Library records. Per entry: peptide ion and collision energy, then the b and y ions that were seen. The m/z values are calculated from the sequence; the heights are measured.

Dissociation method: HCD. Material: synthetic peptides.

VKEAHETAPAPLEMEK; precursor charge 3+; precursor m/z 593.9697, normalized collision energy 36
147.113	9 y1;
228.171	5 b2;
276.155	7 y2;
283.158	3 b5++;
347.680	7 b6++;
373.691	28 y6++;
398.203	8 b7++;
407.196	18 y3;
433.722	9 b8++;
457.736	8 y8++;
482.248	6 b9++;
517.767	3 b10++;
536.238	22 y4;
565.309	9 b5;
566.293	3 b11++;
649.323	16 y5;
676.829	1 y12++;
694.352	5 b6;
746.375	100 y6;
776.869	2 y14++;
817.412	20 y7;
840.917	4 y15++;
866.437	25 b8;
914.465	44 y8;
985.502	7 y9;
1034.526	6 b10;
1086.550	5 y10;
1215.593	2 y11

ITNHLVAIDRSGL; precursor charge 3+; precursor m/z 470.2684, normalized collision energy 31
132.102	3 y1;
189.123	2 y2;
215.139	7 b2;
233.624	2 b4++;
290.166	7 b5++;
330.687	7 y6++;
339.700	2 b6++;
366.206	2 y7++;
432.257	18 y4;
466.241	45 b4;
540.812	29 y10++;
547.283	82 y5;
579.325	28 b5;
597.833	12 y11++;
639.352	7 b12++;
648.357	49 y12++;
660.367	55 y6;
678.393	12 b6;
731.405	100 y7;
749.430	16 b7;
830.473	59 y8;
943.557	23 y9;
1080.616	2 y10

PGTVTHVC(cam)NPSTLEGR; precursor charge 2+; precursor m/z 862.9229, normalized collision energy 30
155.081	5 b2;
175.119	5 y1;
232.140	23 y2;
256.129	25 b3;
355.198	14 b4;
361.183	13 y3;
456.245	13 b5;
593.304	50 b6;
635.304	29 y11++;
685.828	34 y12++;
692.373	48 b7;
735.362	14 y13++;
759.400	44 y7;
814.396	12 y15++;
852.403	4 b8;
873.442	22 y8;
966.446	21 b9;
1033.473	100 y9;
1132.542	60 y10;
1269.600	54 y11;
1370.648	34 y12;
1493.705	5 b14

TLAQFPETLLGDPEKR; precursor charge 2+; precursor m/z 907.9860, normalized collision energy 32
175.119	9 y1;
215.139	36 b2;
286.176	13 b3;
303.214	18 y2;
414.235	19 b4;
432.257	1 y3;
514.790	1 y9++;
529.309	83 y4;
561.303	12 b5;
627.838	23 y11++;
644.336	3 y5;
701.358	31 y6;
765.402	2 y13++;
800.920	9 y14++;
814.442	13 y7;
857.462	2 y15++;
927.526	7 y8;
1028.573	10 y9;
1157.616	6 y10;
1254.669	100 y11;
1401.737	21 y12;
1512.758	2 b14;
1529.796	3 y13;
1600.833	3 y14

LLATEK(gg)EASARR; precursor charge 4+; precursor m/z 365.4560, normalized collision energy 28
175.119	8 y1;
227.175	17 b2;
245.148	2 y4++;
280.667	17 y5++;
298.213	2 b3;
345.188	27 y6++;
354.188	2 y8+++;
387.871	16 y9+++;
411.550	14 y10+++;
449.244	4 y11+++;
466.257	37 y7++;
489.289	2 y4;
529.280	3 b9++;
530.778	69 y8++;
564.798	2 b10++;
581.302	100 y9++;
616.821	48 y10++;
689.369	1 y6

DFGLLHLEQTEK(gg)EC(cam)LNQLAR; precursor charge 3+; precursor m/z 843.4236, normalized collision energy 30
175.119	26 y1;
246.156	28 y2;
263.103	19 b2;
320.124	55 b3;
359.240	23 y3;
433.208	25 b4;
437.732	3 y7++;
487.299	22 y4;
502.253	2 y8++;
527.272	3 b9++;
546.292	9 b5;
577.796	4 b10++;
601.342	66 y5;
623.322	37 y9++;
642.317	1 b11++;
683.351	26 b6;
687.843	5 y10++;
714.426	44 y6;
738.367	11 y11++;
763.386	9 b12++;
796.435	22 b7;
802.396	4 y12++;
827.907	9 b13++;
866.918	7 y13++;
874.456	100 y7;
907.923	4 b14++;
923.460	11 y14++;
925.478	25 b8;
964.465	5 b15++;
991.989	50 y15++;
1003.499	96 y8;
1048.531	22 y16++;
1053.536	27 b9;
1085.515	3 b17++;
1105.073	3 y17++;
1133.584	19 y18++;
1154.584	11 b10;
1245.637	20 y9;
1283.627	26 b11;
1374.679	6 y10;
1475.727	4 y11;
1525.765	2 b12;
1603.786	2 y12;
1654.807	2 b13;
1732.828	3 y13

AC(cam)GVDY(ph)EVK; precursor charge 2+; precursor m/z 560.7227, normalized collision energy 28
147.113	5 y1;
232.075	26 b2;
246.181	6 y2;
289.096	10 b3;
375.224	2 y3;
388.165	1 b4;
503.192	1 b5;
525.204	30 y8++;
618.253	8 y4;
733.280	31 y5;
832.349	11 y6;
875.264	1 b7;
889.370	100 y7;
1049.401	1 y8

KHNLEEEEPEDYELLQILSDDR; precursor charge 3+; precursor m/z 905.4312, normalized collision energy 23
175.119	12 y1;
266.161	4 b2;
290.146	17 y2;
405.173	11 y3;
423.719	4 y7++;
480.261	3 y8++;
492.205	67 y4;
493.288	4 b4;
605.289	70 y5;
618.281	5 b10++;
675.794	22 b11++;
718.373	52 y6;
751.373	5 b6;
757.326	26 b12++;
821.847	79 b13++;
846.432	70 y7;
853.418	18 y14++;
878.389	100 b14++;
880.416	4 b7;
934.931	72 b15++;
959.516	40 y8;
998.960	55 b16++;
1009.458	21 b8;
1046.981	5 y17++;
1055.502	53 b17++;
1072.600	21 y9;
1112.044	31 b18++;
1201.642	6 y10

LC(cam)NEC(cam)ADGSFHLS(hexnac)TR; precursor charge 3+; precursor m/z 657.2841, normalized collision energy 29
175.119	7 y1;
274.122	100 b2;
276.167	2 y2;
388.165	12 b3;
408.714	9 y5++;
517.208	14 b4;
554.275	15 y8++;
566.278	21 y3;
611.789	11 y9++;
646.245	2 b11++;
647.307	13 y10++;
677.238	2 b5;
679.362	22 y4;
727.322	26 y11++;
791.844	19 y12++;
816.421	14 y5;
848.865	53 y13++;
863.302	2 b7;
928.881	15 y14++;
963.489	6 y6;
1050.521	2 y7;
1107.543	13 y8;
1222.570	7 y9;
1291.483	2 b11;
1293.607	5 y10;
1453.638	3 y11